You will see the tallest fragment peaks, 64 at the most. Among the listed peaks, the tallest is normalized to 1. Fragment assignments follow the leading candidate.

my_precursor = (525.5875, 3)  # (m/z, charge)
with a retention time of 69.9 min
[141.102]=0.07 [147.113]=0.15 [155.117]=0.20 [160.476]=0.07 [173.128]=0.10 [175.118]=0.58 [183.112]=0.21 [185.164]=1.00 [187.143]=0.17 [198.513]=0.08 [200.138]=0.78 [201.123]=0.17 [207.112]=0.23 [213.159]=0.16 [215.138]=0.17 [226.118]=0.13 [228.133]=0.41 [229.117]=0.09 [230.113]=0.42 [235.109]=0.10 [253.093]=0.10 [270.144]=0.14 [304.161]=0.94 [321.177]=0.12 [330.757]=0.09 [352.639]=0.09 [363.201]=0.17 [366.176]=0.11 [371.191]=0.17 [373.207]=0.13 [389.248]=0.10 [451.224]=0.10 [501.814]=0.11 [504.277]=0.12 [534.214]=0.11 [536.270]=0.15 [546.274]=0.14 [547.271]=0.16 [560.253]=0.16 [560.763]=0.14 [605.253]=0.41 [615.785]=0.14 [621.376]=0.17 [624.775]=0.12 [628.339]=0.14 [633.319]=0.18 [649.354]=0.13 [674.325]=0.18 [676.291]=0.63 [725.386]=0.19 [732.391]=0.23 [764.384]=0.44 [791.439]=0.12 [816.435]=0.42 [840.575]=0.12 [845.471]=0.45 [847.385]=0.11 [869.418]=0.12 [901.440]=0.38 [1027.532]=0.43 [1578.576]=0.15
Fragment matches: y1+ (147.113); a2+ (200.138); b2+ (228.133); y3+ (321.177); internal-HDI (366.176); y8++ (451.224); y5+ (536.270); y10++ (560.253); y11-H2O++ (615.785); y11++ (624.775); y6+ (649.354); b6+ (674.325); y7+ (764.384); y8+ (901.440)
Leading candidate: NLVESMHDISQSSK
Chance of being right: 0.99
Explained intensity: 24%
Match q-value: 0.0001
Source protein: Chemotaxis protein (Bd0663, Q6MQ24)
Taxon: Bdellovibrio bacteriovorus

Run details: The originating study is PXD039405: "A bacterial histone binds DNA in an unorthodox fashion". Experimental condition: organism: Bdellovibrio bacteriovorus; material: cells; extract: whole cell extract; method: Q Exactive, HCD, 120 min gradient. Proteins were subjected to digestion with trypsin. Fragmentation type: HCD.